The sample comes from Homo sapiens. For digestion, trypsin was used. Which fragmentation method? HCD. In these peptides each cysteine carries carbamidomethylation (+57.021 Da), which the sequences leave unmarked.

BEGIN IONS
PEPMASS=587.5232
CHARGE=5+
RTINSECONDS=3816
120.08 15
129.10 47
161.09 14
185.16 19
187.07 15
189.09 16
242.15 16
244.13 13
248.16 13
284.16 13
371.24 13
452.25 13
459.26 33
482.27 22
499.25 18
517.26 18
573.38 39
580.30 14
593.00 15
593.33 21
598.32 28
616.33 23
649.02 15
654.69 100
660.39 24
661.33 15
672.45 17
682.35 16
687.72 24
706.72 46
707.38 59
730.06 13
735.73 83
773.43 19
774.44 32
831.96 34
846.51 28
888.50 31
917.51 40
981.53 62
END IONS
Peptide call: STLQSVISGVGELDLDKGPVKKAEPHTK (very high)
Calculated mass: 2932.5870 Da | Error: -2.5 ppm | Intensity explained: 66% | Bond coverage: 14 of 27 | Protein match: Centrosomal protein of 41 kDa (CEP41, Q9BYV8) | Species: Homo sapiens | Precursor neutral mass: 2932.580 Da | Stretches of unproven order: S1-T2, L3-S5, G11-E12, L15-D16, K17-K22, A23-E24, P25-H26, T27-K28
Fragment ions:
ion	m/z
y2	248.16
y4	482.27
y6	682.35
y12(2+)	660.39
y14(2+)	774.44
y15(2+)	831.96
y16(2+)	888.50
y18(2+)	981.53
y18(3+)	654.69
y19(3+)	687.72
y20(3+)	706.72
y21(3+)	735.73
y22(3+)	773.43
b2	189.09
b5	517.26
b6	616.33
y1-H2O	129.10
b3-H2O	284.16
b5-H2O	499.25
b6-H2O	598.32
a2	161.09
int(GE)	187.07
int(LQ)	242.15
int(DK)	244.13